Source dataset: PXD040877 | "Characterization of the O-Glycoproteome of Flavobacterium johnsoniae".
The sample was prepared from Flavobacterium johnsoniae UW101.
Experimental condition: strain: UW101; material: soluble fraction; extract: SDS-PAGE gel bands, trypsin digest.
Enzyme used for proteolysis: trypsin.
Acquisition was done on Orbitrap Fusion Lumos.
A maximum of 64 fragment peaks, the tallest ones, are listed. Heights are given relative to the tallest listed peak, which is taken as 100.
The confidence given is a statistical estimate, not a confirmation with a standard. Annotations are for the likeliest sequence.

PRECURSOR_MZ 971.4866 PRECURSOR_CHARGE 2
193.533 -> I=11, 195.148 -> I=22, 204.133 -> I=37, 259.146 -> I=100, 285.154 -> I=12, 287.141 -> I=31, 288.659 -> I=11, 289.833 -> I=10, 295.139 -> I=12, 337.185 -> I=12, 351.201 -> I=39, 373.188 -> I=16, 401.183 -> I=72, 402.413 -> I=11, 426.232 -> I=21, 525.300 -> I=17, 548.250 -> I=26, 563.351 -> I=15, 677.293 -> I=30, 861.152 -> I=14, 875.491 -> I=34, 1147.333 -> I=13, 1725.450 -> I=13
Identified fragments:
  204.133 y2 +GK
  351.201 y3 +F
  563.351 y5 +LV
  875.491 y8 +PTN
  287.141 b2 +[+42.0106]-ML
  401.183 b3 +N
  548.250 b4 +F
  677.293 b5 +E
  259.146 a2
  373.188 a3
  426.232 int(PTNL)
  525.300 int(PTNLV)
Top candidate: [+42.0106]-MLNFELYNPTNLVFGK (almost certain)
Modified residues: acetylation on the N-terminus; Monoisotopic mass: 1940.9706 Da; Mass error: -6.2 ppm; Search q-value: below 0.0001; Protein: Iron-containing alcohol dehydrogenase (Fjoh_0760, A5FLW9); Location: 1-16; Order not fixed by the main ion series: M1-L2, L6-N8, P9-N11, L12-V13, G15-K16